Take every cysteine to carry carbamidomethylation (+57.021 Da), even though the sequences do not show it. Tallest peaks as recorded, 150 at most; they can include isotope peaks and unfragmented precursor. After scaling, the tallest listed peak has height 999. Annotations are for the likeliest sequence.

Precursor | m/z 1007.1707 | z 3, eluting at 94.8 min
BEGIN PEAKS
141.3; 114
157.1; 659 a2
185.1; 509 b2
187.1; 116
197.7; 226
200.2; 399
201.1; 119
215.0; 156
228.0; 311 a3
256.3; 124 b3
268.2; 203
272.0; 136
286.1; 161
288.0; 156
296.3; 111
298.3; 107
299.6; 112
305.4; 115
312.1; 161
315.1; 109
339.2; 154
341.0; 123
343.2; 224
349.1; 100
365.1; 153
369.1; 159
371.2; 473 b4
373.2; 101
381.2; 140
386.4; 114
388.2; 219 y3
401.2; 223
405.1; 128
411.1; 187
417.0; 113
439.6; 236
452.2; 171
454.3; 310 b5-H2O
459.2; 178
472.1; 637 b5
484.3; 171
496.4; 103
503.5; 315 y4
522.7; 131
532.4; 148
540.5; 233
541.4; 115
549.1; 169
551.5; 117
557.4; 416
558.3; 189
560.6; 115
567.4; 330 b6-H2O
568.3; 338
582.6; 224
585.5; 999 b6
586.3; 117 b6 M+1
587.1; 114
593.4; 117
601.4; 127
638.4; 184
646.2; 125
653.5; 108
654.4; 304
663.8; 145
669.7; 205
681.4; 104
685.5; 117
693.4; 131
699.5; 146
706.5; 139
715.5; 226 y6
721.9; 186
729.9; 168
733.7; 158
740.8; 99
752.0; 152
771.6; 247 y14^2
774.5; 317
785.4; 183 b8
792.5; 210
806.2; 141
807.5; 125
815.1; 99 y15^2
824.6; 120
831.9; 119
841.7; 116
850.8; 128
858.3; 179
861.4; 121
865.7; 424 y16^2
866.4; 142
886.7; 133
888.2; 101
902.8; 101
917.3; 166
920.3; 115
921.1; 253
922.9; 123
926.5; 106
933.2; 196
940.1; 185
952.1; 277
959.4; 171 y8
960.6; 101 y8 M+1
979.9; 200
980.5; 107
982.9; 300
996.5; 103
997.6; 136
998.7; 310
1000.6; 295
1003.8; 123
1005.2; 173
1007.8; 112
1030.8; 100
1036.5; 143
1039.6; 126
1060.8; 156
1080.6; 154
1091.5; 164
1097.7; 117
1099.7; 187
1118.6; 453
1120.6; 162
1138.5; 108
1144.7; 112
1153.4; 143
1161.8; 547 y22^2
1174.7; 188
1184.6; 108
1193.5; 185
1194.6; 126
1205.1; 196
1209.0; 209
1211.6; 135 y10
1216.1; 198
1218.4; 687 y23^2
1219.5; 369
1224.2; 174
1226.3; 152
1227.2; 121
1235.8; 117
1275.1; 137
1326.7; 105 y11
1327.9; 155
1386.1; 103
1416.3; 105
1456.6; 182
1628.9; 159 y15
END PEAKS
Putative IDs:
* ALADTIISGGYDITSGGTDN[Deamidated]HLMLVDLQK - 0.90
Modifications: deamidation on N20; Theoretical neutral mass: 3018.4856 Da; Intensity explained: 28%; Cleavages seen: 16 of 28; Precursor neutral mass: 3018.490 Da

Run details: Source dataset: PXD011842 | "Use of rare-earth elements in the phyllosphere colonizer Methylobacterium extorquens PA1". The sample comes from Methylorubrum extorquens PA1. Peptides were produced with trypsin as the protease. The spectra come from Orbitrap Fusion, and fragmentation was by HCD. Fragment tolerance: 0.5 m/z.